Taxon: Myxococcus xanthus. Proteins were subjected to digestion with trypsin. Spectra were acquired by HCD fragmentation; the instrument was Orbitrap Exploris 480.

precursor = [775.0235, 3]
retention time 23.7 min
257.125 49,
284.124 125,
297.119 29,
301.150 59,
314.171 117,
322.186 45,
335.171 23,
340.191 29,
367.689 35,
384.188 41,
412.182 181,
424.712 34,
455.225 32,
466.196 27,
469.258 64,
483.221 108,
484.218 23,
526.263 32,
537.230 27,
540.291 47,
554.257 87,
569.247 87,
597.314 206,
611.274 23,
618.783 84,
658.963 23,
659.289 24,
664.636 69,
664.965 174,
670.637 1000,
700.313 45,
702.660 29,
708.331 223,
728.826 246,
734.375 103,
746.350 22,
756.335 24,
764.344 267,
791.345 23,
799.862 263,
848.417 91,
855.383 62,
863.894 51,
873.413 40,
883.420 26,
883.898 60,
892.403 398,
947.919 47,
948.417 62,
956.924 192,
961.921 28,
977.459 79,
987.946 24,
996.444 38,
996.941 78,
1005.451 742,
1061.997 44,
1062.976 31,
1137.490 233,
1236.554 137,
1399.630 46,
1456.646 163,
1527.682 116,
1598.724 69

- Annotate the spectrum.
  322.19 is y2+ | 469.26 is y3+ | 540.29 is y4+ | 597.31 is y5+ | 734.38 is y6+ | 367.69 is y6++ | 848.42 is y7+ | 424.71 is y7++ | 977.46 is y8+ | 1137.49 is y9+ | 569.25 is y9++ | 1236.55 is y10+ | 618.78 is y10++ | 1399.63 is y11+ | 700.31 is y11++ | 1456.65 is y12+ | 728.83 is y12++ | 1527.68 is y13+ | 764.34 is y13++ | 1598.72 is y14+ | 799.86 is y14++ | 956.92 is y17++ | 1005.45 is y18++ | 670.64 is y18+++ | 1062.00 is y19++ | 708.33 is y19+++ | 314.17 is b3+ | 791.35 is y14-NH3++ | 855.38 is y15-NH3++ | 883.90 is y16-NH3++ | 947.92 is y17-H2O++ | 948.42 is y17-NH3++ | 996.44 is y18-H2O++ | 996.94 is y18-NH3++ | 257.13 is int(GQA) | 284.12 is int(PEG) | 412.18 is int(PEGQ) | 483.22 is int(PEGQA) | 554.26 is int(PEGQAA)

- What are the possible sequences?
  AELPEGQAAGYVC(+57.02)ENHGAFFR (prob. 99%)